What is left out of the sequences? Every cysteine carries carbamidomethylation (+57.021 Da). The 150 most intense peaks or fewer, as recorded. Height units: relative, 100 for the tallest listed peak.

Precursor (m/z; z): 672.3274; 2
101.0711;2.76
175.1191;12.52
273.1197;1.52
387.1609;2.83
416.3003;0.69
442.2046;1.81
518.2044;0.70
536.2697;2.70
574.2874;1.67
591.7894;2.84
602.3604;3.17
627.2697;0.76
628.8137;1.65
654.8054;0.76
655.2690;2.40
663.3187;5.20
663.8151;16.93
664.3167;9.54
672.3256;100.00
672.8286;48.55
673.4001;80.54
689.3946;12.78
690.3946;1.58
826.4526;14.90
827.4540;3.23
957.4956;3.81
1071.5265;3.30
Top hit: SGQNMHSGELKR 0.99
Mods: none
Calculated monoisotopic mass: 1342.6412 Da
Precursor error: -0.7 ppm
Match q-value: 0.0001
Protein's organism: Pseudomonas putida
Stretches of unproven order: G2-Q3, G8-E9, L10-K11
Matched peaks: imm Q (101.0711) | y1+ (175.1191) | b3+ (273.1197) | b4+ (387.1609) | y3+ (416.3003) | b5+ (518.2044) | y9++ (536.2697) | y10-NH3++ (591.7894) | y5+ (602.3604) | a6+ (627.2697) | y11++ (628.8137) | b6+ (655.2690) | prec-H2O++ (663.3187) | prec-NH3++ (663.8151) | prec-NH3++ isotope (664.3167) | prec++ (672.3256) | prec++ isotope (672.8286) | y6+ (689.3946) | y6+ isotope (690.3946) | y7+ (826.4526) | y7+ isotope (827.4540) | y8+ (957.4956) | y9+ (1071.5265)

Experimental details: The sample material stems from Pseudomonas putida KT2440. Experimental condition: strain: PaW85 (KT2440 isogenic); material: whole cells; genotype: truA deletion; medium: M9 glucose + casamino acids; time: mid-log phase. Proteins were proteolysed with trypsin. Spectra from LTQ Orbitrap XL.